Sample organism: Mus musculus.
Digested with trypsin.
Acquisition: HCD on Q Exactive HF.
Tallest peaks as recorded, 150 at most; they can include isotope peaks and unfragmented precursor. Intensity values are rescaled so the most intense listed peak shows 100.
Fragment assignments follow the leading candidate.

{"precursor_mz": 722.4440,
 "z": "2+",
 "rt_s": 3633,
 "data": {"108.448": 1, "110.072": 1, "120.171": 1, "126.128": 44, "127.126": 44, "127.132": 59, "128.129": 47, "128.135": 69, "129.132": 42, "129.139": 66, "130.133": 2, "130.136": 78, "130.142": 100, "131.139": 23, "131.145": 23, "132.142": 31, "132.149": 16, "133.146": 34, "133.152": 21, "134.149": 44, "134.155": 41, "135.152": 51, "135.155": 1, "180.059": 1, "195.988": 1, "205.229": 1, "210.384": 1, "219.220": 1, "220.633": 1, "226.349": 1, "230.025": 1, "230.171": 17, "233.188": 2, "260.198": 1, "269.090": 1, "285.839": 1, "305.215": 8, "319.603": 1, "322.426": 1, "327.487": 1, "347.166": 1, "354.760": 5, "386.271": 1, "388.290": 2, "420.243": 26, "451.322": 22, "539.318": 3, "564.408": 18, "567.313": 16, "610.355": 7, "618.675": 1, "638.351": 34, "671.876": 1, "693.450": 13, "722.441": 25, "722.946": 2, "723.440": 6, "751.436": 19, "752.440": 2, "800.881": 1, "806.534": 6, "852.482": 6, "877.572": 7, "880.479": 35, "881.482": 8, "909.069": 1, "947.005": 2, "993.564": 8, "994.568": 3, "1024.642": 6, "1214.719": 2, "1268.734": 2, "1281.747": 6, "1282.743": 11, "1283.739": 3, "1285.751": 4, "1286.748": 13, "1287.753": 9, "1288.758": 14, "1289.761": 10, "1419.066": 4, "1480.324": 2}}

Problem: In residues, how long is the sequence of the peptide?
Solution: Its length is 7 residues.

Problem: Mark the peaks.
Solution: 451.322 -> y1, 564.408 -> y2, 693.450 -> y3, 806.534 -> y4, 877.572 -> y5, 1024.642 -> y6, 420.243 -> b1, 567.313 -> b2, 638.351 -> b3, 751.436 -> b4, 880.479 -> b5, 993.564 -> b6, 539.318 -> a2, 610.355 -> a3, 723.440 -> a4, 852.482 -> a5, 722.441 -> p++, 305.215 -> intact tag, 126.128 -> reporter ion, 127.126 -> reporter ion, 127.132 -> reporter ion, 128.129 -> reporter ion, 128.135 -> reporter ion, 129.132 -> reporter ion, 129.139 -> reporter ion, 130.133 -> reporter ion, 130.136 -> reporter ion, 130.142 -> reporter ion, 131.139 -> reporter ion, 131.145 -> reporter ion, 132.142 -> reporter ion, 132.149 -> reporter ion, 133.146 -> reporter ion, 133.152 -> reporter ion, 134.149 -> reporter ion, 134.155 -> reporter ion, 135.152 -> reporter ion, 135.155 -> reporter ion, 722.946 -> p++ isotope, 752.440 -> b4 isotope, 881.482 -> b5 isotope, 994.568 -> b6 isotope

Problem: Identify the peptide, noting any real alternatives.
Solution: (tmtpro)-DFALELK(tmtpro) - near certain, 99%

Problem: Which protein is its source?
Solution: Guanylate-binding protein 3 (Gbp3, Q61107), residues 176 to 182.

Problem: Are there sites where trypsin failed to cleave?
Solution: Missed sites: 0.